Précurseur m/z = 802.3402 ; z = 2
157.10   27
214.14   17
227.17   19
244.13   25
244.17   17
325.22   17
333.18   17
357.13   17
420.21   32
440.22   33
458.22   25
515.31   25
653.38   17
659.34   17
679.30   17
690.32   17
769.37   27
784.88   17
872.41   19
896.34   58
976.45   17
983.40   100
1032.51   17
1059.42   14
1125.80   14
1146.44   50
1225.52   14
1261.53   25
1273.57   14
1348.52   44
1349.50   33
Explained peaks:
333.18 y3
420.21 y4
679.30 y6
896.34 y8
983.40 y9
1146.44 y10
1261.53 y11
1348.52 y12
157.10 b2
458.22 b5
440.22 b5-H2O
690.32 b7-H2O
244.13 internal GVS
ID: VGVSDYSGC(cam)VC(cam)SGEK, probability 99%
Modifications: carbamidomethylation on C9 and carbamidomethylation on C11
Monoisotopic mass: 1602.6654 Da
Error: +0.3 ppm
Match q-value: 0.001
Neutral mass: 1602.666 Da

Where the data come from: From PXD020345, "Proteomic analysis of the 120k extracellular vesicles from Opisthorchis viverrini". The sample originates from Opisthorchis viverrini. The sample: material: 120k extracellular vesicles from adult worm excretory/secretory products; medium: RPMI 1640 with 1% glucose; extract: intravesicular cargo proteins (sonication release); fraction: gel slice 1. Digestion enzyme: trypsin. MS/MS acquired on TripleTOF 6600.